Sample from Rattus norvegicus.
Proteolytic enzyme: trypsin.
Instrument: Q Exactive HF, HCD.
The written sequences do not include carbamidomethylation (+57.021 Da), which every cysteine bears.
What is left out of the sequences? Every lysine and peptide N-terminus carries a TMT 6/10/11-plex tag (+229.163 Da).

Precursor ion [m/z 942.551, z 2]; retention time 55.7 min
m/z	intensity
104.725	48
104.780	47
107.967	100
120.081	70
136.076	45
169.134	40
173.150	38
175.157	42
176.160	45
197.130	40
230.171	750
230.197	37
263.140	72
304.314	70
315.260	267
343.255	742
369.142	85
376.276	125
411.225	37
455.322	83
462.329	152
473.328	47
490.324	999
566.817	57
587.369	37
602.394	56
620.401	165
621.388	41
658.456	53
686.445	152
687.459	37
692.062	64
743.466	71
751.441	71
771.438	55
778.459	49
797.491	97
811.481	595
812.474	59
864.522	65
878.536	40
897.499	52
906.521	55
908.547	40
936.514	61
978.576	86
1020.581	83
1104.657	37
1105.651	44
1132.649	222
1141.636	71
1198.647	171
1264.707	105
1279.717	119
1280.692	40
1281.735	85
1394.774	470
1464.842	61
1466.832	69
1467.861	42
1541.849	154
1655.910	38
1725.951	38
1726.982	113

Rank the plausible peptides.
LFPVGYNLMKPF
Posterior probability: 99%

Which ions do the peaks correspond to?
y2 = 263.14, y3 = 620.40, y4 = 751.44, y5 = 864.52, y6 = 978.58, y7 = 1141.64, y8 = 1198.65, y10 = 1394.77, y11 = 1541.85, y11 2+ = 771.44, b1 = 343.26, b2 = 490.32, b3 = 587.37, b4 = 686.45, b5 = 743.47, b6 = 906.52, b7 = 1020.58, b9 = 1264.71, b10 2+ = 811.48, y9-NH3 = 1280.69, a1 = 315.26, a2 = 462.33, a6 = 878.54, int PV-CO = 169.13, int PV = 197.13, int KP = 455.32, int LMK = 602.39, immonium F = 120.08, immonium Y = 136.08, whole tag = 230.17

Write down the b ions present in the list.
b1, b2, b3, b4, b5, b6, b7, b9 and b10.

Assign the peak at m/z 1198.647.
Peak at m/z 1198.647, assigned y8: the last 8 residues (GYNLMKPF), charge 1+.